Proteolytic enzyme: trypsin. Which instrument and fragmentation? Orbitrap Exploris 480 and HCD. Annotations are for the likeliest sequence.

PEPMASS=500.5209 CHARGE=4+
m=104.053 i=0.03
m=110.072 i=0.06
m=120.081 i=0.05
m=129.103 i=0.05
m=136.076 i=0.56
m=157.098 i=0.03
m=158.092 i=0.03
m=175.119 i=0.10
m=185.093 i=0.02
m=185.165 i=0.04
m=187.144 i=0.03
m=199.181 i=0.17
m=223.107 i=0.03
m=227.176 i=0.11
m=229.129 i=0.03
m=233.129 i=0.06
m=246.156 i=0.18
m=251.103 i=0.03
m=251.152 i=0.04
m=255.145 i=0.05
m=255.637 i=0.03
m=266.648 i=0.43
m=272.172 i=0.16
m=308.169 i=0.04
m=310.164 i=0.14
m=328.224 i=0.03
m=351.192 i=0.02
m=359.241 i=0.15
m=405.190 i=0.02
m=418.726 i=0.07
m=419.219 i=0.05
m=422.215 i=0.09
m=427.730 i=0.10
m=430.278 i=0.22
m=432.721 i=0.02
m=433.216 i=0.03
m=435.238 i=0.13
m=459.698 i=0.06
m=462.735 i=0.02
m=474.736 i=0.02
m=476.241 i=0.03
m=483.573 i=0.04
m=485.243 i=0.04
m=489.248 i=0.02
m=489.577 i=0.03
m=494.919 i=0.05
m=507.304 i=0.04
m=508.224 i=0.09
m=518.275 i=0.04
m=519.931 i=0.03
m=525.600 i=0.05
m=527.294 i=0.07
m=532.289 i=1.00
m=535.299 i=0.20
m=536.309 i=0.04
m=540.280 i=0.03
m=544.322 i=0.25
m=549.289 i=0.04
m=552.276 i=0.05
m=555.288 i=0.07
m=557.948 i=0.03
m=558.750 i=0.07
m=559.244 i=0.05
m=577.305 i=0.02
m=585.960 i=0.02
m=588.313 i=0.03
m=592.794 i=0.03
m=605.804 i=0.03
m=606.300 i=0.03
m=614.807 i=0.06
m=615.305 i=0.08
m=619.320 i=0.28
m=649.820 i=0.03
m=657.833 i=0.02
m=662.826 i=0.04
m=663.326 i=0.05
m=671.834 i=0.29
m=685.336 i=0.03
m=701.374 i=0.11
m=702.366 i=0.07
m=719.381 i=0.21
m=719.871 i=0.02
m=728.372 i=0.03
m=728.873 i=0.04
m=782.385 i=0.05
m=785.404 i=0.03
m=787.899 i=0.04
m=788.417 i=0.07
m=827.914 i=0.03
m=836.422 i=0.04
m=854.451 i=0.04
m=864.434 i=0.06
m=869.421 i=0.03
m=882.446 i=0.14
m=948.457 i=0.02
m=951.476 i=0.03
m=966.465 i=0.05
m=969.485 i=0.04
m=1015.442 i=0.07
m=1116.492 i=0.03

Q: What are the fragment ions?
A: 175.12 -> y(1); 246.16 -> y(2); 359.24 -> y(3); 430.28 -> y(4); 544.32 -> y(5); 787.90 -> y(13)²⁺; 525.60 -> y(13)³⁺; 836.42 -> y(14)²⁺; 557.95 -> y(14)³⁺; 227.18 -> b(2); 328.22 -> b(3); 549.29 -> b(9)²⁺; 614.81 -> b(10)²⁺; 671.83 -> b(11)²⁺; 728.37 -> b(12)²⁺; 785.40 -> b(13)²⁺; 158.09 -> y(1)-NH3; 229.13 -> y(2)-NH3; 527.29 -> y(5)-NH3; 827.91 -> y(14)-NH3²⁺; 540.28 -> b(9)-H2O²⁺; 605.80 -> b(10)-H2O²⁺; 606.30 -> b(10)-NH3²⁺; 662.83 -> b(11)-H2O²⁺; 663.33 -> b(11)-NH3²⁺; 199.18 -> a(2); 104.05 -> immonium M; 110.07 -> immonium H; 136.08 -> immonium Y; 615.31 -> b(10)²⁺ isotope; 728.87 -> b(12)²⁺ isotope

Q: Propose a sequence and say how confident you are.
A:
* LLTPHYRDTMNINALAR 0.99
Probable co-eluting peptide: NGLHLPSYSPYPR (3+, m/z 500.92): 272.17 -> y(2); 422.22 -> b(4); 435.24 -> y(3); 532.29 -> y(4); 535.30 -> b(5); 619.32 -> y(5); 719.38 -> b(7); 782.39 -> y(6); 869.42 -> y(7); 882.45 -> b(8); 966.47 -> y(8); 969.49 -> b(9)